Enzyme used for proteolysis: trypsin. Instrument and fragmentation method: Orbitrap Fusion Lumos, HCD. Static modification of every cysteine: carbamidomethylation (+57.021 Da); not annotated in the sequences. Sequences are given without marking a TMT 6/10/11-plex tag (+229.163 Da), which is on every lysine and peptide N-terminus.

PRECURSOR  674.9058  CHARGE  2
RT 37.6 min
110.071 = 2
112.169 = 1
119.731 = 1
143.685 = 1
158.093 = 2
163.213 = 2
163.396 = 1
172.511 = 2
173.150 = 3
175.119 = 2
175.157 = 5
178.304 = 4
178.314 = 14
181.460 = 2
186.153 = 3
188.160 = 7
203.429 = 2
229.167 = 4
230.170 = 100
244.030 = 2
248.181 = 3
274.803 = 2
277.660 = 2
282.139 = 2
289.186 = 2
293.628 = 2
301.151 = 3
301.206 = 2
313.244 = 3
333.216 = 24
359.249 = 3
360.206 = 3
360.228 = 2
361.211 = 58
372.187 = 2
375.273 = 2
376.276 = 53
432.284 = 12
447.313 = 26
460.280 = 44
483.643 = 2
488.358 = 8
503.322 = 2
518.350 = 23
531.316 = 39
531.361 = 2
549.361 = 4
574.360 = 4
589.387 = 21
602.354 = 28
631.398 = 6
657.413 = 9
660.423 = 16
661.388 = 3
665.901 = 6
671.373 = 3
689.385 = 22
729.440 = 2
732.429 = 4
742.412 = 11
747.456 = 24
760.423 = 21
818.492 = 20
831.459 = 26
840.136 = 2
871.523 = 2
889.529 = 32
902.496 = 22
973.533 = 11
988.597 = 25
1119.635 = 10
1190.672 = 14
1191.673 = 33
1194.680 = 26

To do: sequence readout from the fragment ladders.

The precursor m/z of 674.9058 at charge 2+ translates to a neutral mass of 1347.797 Da.

y ions read from the C-terminal end; the starting point is water plus a proton (19.018):
y1 376.276: +357.258 = K(+229.16)
y2 447.313: +71.037 = A
y3 518.350: +71.037 = A
y4 589.387: +71.037 = A
y5 660.423: +71.036 = A
y6 747.456: +87.033 = S
y7 818.492: +71.036 = A
y8 889.529: +71.037 = A
y9 988.597: +99.068 = V
What remains between the final y ion and the whole peptide (MH+)? 360.21 = M with the terminal +229.16

The b ladder begins at 1.007 (a proton) and is read from the N-terminus:
b1 361.211: +360.204 = M with the terminal +229.16
b2 460.280: +99.069 = V
b3 531.316: +71.036 = A
b4 602.354: +71.038 = A
b5 689.385: +87.031 = S
b6 760.423: +71.038 = A
b7 831.459: +71.036 = A
b8 902.496: +71.037 = A
b9 973.533: +71.037 = A
End of the b ladder to MH+ - H2O: 357.26 = K(+229.16)

MVAASAAAAK is the matched peptide, and its calculated mass is 1347.795 Da.

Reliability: 0.99
Ions assigned: 230.170 tag ion; 301.151 AASA internal; 333.216 a1; 359.249 y1-NH3; 361.211 b1; 376.276 y1; 432.284 a2; 447.313 y2; 460.280 b2; 503.322 a3; 518.350 y3; 531.316 b3; 574.360 a4; 589.387 y4; 602.354 b4; 660.423 y5; 661.388 a5; 665.901 precursor-H2O 2+; 671.373 b5-H2O; 689.385 b5; 729.440 y6-H2O; 732.429 a6; 742.412 b6-H2O; 747.456 y6; 760.423 b6; 818.492 y7; 831.459 b7; 871.523 y8-H2O; 889.529 y8; 902.496 b8; 973.533 b9; 988.597 y9